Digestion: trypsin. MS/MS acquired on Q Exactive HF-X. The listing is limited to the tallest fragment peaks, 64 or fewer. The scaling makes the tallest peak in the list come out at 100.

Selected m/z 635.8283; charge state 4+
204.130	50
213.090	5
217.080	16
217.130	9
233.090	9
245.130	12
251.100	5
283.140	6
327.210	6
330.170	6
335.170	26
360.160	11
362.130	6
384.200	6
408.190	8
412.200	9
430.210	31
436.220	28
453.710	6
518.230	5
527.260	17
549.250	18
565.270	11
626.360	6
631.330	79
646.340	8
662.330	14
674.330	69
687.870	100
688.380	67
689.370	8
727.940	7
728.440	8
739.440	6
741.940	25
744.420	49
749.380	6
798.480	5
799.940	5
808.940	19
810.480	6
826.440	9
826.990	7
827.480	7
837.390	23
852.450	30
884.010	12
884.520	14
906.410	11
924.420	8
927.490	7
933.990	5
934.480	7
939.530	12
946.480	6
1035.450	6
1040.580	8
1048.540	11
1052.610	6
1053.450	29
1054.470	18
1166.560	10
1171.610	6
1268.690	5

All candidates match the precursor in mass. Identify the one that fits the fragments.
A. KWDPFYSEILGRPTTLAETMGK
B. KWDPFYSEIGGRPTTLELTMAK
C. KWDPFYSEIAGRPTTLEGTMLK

It's A: KWDPFYSEILGRPTTLAETMGK.

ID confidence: 0.99
Fragment assignments: 687.87 -> y13^2 | 631.33 -> y12^2 | 674.33 -> b5 | 744.42 -> y14^2 | 430.21 -> b3 | 852.45 -> y16^2 | 1053.45 -> b8 | 436.22 -> y4 | 335.17 -> y3 | 837.39 -> b6 | 808.94 -> y15^2 | 527.26 -> b4 | 217.08 -> internal-SE | 245.13 -> internal-PF | 906.41 -> b7-18 | 1048.54 -> y10 | 565.27 -> y5 | 1166.56 -> b9 | 412.20 -> b3-18 | 233.09 -> internal-YS-18 | 924.42 -> b7 | 408.19 -> internal-PFY | 1035.45 -> b8-18 | 453.71 -> b7-18^2 | 749.38 -> y7 | 283.14 -> y5^2 | 251.10 -> internal-YS | 518.23 -> b8-18^2 | 799.94 -> y15-18^2 | 933.99 -> y17^2